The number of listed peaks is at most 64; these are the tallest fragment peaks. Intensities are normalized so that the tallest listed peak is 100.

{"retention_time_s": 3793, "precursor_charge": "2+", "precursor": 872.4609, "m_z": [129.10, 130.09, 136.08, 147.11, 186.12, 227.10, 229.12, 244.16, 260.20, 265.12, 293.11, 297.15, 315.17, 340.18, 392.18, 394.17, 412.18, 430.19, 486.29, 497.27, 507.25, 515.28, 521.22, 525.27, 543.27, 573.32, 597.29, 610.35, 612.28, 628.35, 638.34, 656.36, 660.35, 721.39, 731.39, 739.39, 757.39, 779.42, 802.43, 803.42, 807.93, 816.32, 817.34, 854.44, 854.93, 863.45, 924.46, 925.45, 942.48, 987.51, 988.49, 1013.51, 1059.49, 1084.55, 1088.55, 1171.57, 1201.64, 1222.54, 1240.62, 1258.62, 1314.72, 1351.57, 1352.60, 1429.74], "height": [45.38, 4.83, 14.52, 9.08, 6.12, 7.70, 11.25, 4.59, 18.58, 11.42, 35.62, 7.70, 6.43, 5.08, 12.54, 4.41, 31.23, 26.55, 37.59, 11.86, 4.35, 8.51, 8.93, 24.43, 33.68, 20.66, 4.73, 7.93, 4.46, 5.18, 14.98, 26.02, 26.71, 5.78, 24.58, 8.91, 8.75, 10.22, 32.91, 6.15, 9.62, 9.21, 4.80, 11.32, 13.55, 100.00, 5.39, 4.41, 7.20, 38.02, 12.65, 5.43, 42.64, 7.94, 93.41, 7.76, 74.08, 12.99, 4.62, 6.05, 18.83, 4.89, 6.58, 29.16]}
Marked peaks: 129.10 (y1-H2O), 130.09 (y1-NH3), 147.11 (y1), 186.12 (int GK), 227.10 (int PE), 229.12 (int DI), 260.20 (y2), 297.15 (b3-H2O), 315.17 (b3), 340.18 (int PEL), 412.18 (b4-H2O), 430.19 (b4), 486.29 (y4), 525.27 (b5-H2O), 543.27 (b5), 573.32 (y5), 638.34 (b6-H2O), 656.36 (b6), 660.35 (y6), 731.39 (y7), 739.39 (b7-H2O), 757.39 (b7), 779.42 (y15^2+), 802.43 (y8), 807.93 (y16^2+), 854.44 (b8-NH3), 863.45 (parent-H2O^2+), 925.45 (b9-NH3), 942.48 (b9), 987.51 (y10), 1013.51 (b10), 1084.55 (b11), 1088.55 (y11), 1201.64 (y12), 1240.62 (b13-H2O), 1258.62 (b13), 1314.72 (y13), 1429.74 (y14)
Rank 1: EGKDILTNAAASSPELK (very strong)
Mods: none
Elemental formula: C74H126N20O28
Theoretical neutral mass: 1742.9050 Da
Error: +1.3 ppm
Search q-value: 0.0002
Order taken from the database: N8-A9, P14-E15

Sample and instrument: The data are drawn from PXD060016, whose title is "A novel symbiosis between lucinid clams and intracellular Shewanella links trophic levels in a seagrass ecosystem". Recorded for this sample: organism: Loripes orbiculatus with symbionts (Candidatus Thiodiazotropha taylori, Shewanella sp.); material: gill tissue; setting: intertidal seagrass sediment. The protein sample was treated with trypsin for digestion. MS instrument: Q Exactive HF | fragmentation: HCD.